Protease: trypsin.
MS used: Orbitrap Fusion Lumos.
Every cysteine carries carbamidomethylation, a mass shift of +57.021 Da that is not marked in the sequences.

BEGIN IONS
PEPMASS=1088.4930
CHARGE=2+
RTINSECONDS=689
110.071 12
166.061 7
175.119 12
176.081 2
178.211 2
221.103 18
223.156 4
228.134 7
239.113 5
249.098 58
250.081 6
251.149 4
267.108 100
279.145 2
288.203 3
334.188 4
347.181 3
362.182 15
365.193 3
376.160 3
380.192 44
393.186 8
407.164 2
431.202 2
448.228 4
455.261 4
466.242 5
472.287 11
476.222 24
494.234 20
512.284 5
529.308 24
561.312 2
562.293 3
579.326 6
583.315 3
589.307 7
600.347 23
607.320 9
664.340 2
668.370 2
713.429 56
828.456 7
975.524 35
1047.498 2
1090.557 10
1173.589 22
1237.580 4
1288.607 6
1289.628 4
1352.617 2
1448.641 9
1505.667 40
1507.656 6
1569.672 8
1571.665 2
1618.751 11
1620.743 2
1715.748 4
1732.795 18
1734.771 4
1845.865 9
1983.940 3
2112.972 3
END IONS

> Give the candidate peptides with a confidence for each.
EHINLGCDM(ox)DFDIAGPSIR (confidence 0.99)

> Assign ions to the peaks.
* 110.071 = imm(H)
* 175.119 = y1
* 223.156 = internal-HI-CO
* 228.134 = internal-IN
* 239.113 = a2
* 249.098 = b2-H2O
* 251.149 = internal-HI
* 267.108 = b2
* 288.203 = y2
* 362.182 = b3-H2O
* 365.193 = internal-HIN
* 380.192 = b3
* 455.261 = y4-NH3
* 466.242 = a4
* 472.287 = y4
* 476.222 = b4-H2O
* 494.234 = b4
* 512.284 = y5-NH3
* 529.308 = y5
* 579.326 = a5
* 583.315 = y6-NH3
* 589.307 = b5-H2O
* 600.347 = y6
* 607.320 = b5
* 664.340 = b6
* 713.429 = y7
* 828.456 = y8
* 975.524 = y9
* 1090.557 = y10
* 1173.589 = y11-CH4SO
* 1237.580 = y11
* 1288.607 = y12-CH4SO
* 1352.617 = y12
* 1448.641 = y13-CH4SO
* 1505.667 = y14-CH4SO
* 1569.672 = y14
* 1618.751 = y15-CH4SO
* 1732.795 = y16-CH4SO

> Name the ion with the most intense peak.
m/z 267.108 is labelled b2, which refers to the first 2 residues (EH), charge 1+.

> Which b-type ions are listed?
b2, b3, b4, b5 and b6.

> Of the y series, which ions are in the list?
y1, y2, y4, y5, y6, y7, y8, y9, y10, y11, y12 and y14.

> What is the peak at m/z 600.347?
Assignment for m/z 600.347: y6, i.e. the last 6 residues (AGPSIR), charge 1+.